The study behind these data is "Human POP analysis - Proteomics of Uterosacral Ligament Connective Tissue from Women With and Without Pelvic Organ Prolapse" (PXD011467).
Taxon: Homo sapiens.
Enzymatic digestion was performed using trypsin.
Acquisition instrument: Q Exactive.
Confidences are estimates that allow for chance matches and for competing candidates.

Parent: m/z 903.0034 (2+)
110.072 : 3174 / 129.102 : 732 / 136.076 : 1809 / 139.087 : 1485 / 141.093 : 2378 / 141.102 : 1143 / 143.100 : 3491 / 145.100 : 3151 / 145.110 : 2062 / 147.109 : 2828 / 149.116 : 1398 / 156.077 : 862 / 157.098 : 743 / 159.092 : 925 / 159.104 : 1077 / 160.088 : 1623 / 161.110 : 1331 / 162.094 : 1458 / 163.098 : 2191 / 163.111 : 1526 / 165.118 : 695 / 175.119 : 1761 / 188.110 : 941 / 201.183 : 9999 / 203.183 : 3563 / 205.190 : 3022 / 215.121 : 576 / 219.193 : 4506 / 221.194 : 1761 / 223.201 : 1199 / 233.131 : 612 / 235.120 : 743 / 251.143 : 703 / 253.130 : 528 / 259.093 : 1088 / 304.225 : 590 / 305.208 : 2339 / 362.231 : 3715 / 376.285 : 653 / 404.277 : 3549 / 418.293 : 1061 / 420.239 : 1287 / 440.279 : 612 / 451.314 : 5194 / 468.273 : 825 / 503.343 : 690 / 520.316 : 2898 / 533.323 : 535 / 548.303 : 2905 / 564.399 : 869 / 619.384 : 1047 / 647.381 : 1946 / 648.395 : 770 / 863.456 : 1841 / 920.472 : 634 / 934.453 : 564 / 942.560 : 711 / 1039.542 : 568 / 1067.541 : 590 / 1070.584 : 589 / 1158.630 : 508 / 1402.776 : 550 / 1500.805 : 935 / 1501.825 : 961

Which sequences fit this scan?
[iTRAQ8plex]-GWVTDGFSSLK[iTRAQ8plex] [99%]

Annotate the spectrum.
159.09 [immonium W], 362.23 [b(1)], 451.31 [y(1)], 520.32 [a(2)], 548.30 [b(2)], 564.40 [y(2)], 619.38 [a(3)], 647.38 [b(3)], 863.46 [b(5)], 920.47 [b(6)], 942.56 [y(6)], 1039.54 [a(7)], 1067.54 [b(7)], 1158.63 [y(8)]